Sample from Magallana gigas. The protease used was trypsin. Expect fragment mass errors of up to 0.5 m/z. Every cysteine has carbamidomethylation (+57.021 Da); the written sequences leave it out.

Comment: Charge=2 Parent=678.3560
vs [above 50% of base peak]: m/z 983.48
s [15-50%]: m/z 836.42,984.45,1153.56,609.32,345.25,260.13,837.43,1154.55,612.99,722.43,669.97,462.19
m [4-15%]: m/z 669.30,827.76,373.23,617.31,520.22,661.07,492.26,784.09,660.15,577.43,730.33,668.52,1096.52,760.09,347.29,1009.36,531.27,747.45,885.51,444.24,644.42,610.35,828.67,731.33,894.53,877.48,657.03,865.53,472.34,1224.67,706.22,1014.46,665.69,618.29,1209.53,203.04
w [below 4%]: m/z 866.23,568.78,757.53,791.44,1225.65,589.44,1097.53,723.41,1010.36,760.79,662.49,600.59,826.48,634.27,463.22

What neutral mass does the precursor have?
A neutral mass of 1354.697 Da follows from (m/z − 1.00728) × 2.

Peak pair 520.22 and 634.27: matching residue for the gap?
Here the gap is 114.05, a match for asparagine (N) with its residue mass of 114.04.

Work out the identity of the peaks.
203.04 (b2), 260.13 (y2 or b3), 345.25 (a4), 347.29 (y3), 373.23 (b4), 444.24 (y4-H2O), 462.19 (y4), 463.22 (y4 13C), 492.26 (a5 or y8++), 520.22 (b5), 577.43 (y10++), 609.32 (y5), 610.35 (y5 13C), 612.99 (y11++), 617.31 (b6-NH3), 618.29 (b6-NH3 13C), 634.27 (b6), 669.30 (p-H2O++), 722.43 (y6), 723.41 (y6 13C), 730.33 (b7-NH3), 747.45 (b7), 836.42 (y7), 837.43 (y7 13C), 877.48 (b8-NH3), 894.53 (b8), 983.48 (y8), 984.45 (y8 13C), 1009.36 (b9), 1010.36 (b9 13C), 1153.56 (y10), 1154.55 (y10 13C), 1209.53 (b11), 1224.67 (y11), 1225.65 (y11 13C)

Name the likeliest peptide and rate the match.
MAGLFNLFDSIK [secure, 99%]